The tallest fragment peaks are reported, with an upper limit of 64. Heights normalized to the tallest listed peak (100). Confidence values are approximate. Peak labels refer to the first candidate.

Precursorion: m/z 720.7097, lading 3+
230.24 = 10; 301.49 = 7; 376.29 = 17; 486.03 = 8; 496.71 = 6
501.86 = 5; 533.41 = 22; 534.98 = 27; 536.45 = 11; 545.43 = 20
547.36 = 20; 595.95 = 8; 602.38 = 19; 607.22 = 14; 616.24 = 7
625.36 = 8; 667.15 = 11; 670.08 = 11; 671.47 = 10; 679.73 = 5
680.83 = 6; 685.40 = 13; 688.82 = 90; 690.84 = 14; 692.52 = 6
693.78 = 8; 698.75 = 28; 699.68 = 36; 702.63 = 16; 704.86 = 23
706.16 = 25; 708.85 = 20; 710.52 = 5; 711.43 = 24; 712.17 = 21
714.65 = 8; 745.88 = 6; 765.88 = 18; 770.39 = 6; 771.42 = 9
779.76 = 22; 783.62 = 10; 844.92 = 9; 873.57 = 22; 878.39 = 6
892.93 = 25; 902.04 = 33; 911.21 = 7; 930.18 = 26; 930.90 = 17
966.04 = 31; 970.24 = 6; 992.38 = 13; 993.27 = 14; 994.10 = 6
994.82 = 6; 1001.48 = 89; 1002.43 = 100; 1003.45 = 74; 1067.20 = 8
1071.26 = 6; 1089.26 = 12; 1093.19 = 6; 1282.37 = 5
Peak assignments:
| m/z | ion |
|---|---|
| 376.29 | y1 +K(tmt) |
| 711.43 | y4 +SPE(na) |
| 992.38 | y7 +PPS |
| 496.71 | y7 2+ |
| 545.43 | y8 2+ +P |
| 625.36 | y9 2+ +C(cam) |
| 745.88 | y11 2+ +LQ |
| 844.92 | y13 2+ +PT |
| 873.57 | y14 2+ +G |
| 902.04 | y15 2+ +G |
| 930.90 | y16 2+ +G |
| 783.62 | b7 |
| 878.39 | y6-NH3 |
| 616.24 | y9-H2O 2+ |
| 536.45 | b9 2+ or y8-H2O 2+ |
| 892.93 | b16 2+ or y15-H2O 2+ |
Likeliest peptide: (tmt)-AGGGPTLQC(cam)PPPSSPEK(tmt) with a sodium ion in place of a proton (+21.982 Da) (unlocalised)
ID confidence: probable
Lower-ranked matches: n/a
Organism: Homo sapiens

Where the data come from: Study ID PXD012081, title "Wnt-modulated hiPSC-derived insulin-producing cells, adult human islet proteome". Source organism: Homo sapiens. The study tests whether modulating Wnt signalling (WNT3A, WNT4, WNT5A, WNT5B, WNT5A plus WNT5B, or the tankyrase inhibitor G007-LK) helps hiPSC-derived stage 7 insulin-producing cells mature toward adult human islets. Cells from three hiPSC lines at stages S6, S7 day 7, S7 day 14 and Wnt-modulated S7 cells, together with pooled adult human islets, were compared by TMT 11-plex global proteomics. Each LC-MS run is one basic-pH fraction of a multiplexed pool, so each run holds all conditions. Experimental condition: run type: fraction series; material: hiPSC-derived pancreatic endocrine cells and adult pancreatic islets (mixed in TMT pool); extract: basic pH reversed-phase peptide fraction. Enzyme: trypsin. Peptides were fragmented with CID and the spectra were recorded on Orbitrap Fusion. Fragment masses are of low resolution, good to about 0.5 m/z.